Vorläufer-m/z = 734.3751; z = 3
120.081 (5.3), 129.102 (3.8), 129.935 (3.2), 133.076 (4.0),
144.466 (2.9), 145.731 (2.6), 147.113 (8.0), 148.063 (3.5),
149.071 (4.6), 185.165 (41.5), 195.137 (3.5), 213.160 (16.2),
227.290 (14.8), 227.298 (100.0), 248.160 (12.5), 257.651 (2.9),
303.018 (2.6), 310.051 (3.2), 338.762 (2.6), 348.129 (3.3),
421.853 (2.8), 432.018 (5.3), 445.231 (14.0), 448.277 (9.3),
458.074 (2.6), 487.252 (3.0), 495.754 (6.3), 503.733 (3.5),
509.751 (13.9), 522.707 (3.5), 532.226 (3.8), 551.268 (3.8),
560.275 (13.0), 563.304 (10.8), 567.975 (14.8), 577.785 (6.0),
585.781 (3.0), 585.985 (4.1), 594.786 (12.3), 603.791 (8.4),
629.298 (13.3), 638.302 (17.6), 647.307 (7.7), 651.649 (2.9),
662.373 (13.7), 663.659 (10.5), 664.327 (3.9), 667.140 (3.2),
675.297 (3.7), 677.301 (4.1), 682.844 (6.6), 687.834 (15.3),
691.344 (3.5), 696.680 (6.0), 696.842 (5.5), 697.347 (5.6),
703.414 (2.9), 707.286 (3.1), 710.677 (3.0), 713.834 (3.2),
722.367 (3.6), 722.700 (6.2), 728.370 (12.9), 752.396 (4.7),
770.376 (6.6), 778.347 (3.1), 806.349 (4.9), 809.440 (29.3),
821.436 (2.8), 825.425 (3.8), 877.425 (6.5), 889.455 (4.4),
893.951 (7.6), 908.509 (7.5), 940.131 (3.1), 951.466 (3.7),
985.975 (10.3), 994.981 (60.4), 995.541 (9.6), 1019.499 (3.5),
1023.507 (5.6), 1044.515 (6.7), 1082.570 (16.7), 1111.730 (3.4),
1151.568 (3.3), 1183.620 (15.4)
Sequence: LVSN(deam)HSLHETSSVFVDSLTK
Confidence: 0.99
Mods: deamidation on N4
Molecular formula: C96H153N25O34
Calculated mass: 2200.1012 Da
Backbone bonds with an ion: 17 of 19
Protein match: Filamin-A (FLNA, P21333)
Protein positions: 2521-2540
Species: Homo sapiens
Residues the ladder does not order: S6-L7, S17-L18
Peaks accounted for:
120.081: imm(F)
129.102: y1-H2O
147.113: y1
185.165: a2
213.160: b2
248.160: y2
445.231: b8++
448.277: y4
509.751: b9++
551.268: b10-H2O++
560.275: b10++
563.304: y5
594.786: b11-H2O++
603.791: b11++
638.302: b12-H2O++
647.307: b12++
662.373: y6
663.659: y18+++
687.834: b13-H2O++
696.680: y19+++
696.842: b13++
697.347: b13++ 13C
728.370: p-H2O+++
752.396: b7
770.376: b14++
809.440: y7
825.425: y15++
877.425: b16++
889.455: b8
893.951: y16++
908.509: y8
951.466: y17++
985.975: y18-H2O++
994.981: y18++
995.541: y9
1019.499: b19-NH3++
1044.515: y19++
1082.570: y10
1183.620: y11

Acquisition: Sample source (organism): Homo sapiens. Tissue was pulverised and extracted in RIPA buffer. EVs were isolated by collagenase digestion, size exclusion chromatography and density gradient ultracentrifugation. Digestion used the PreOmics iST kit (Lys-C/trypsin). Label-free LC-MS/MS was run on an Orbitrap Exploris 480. Protease for the digest: trypsin. For these measurements the instrument was Orbitrap Exploris 480 and fragmentation was done by HCD.